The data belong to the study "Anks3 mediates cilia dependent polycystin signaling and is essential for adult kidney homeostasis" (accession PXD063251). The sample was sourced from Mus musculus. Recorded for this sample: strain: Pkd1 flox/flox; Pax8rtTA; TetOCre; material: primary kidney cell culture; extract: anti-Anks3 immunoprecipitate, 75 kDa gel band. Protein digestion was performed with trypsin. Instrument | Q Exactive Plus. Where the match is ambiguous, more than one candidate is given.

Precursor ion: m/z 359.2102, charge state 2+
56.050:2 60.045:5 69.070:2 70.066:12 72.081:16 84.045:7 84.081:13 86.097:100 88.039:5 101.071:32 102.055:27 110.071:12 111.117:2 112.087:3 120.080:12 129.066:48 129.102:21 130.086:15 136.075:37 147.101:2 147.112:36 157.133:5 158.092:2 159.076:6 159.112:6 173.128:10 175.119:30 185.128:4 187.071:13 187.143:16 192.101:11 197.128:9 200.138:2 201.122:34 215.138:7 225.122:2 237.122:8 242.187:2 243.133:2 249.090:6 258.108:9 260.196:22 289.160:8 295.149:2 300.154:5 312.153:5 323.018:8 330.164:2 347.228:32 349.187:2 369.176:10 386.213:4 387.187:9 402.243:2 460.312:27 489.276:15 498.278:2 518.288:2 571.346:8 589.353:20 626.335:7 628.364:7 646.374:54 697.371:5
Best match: AGELSLK (almost certain, 99%)
Molecular formula: C31H56N8O11
Theoretical neutral mass: 716.4069 Da
Error: -1.4 ppm
Matched intensity: 68%
Backbone bonds with an ion: 6 of 6
From protein: CTTNBP2 N-terminal-like protein (Cttnbp2nl, Q99LJ0)
Location: 200-206
Taxon: Mus musculus
Residues the ladder does not order: none
Marked peaks:
86.10 imm(L/I)
646.37 y6
129.07 b2
147.11 y1
201.12 int. LS
347.23 y3
101.07 a2
460.31 y4
102.06 imm(E)
260.20 y2
129.10 y1-H2O
589.35 y5
130.09 y1-NH3
84.08 imm(K-NH3)
187.07 int. GE
173.13 int. LS-CO
258.11 b3
387.19 int. GELS
571.35 y5-H2O
84.05 imm(E-H2O)
215.14 int. EL-CO
628.36 y6-H2O
159.08 int. GE-CO
312.15 int. ELS-H2O
60.05 imm(S)
300.15 int. GEL
242.19 y2-H2O
330.16 int. ELS
225.12 int. EL-H2O
243.13 int. EL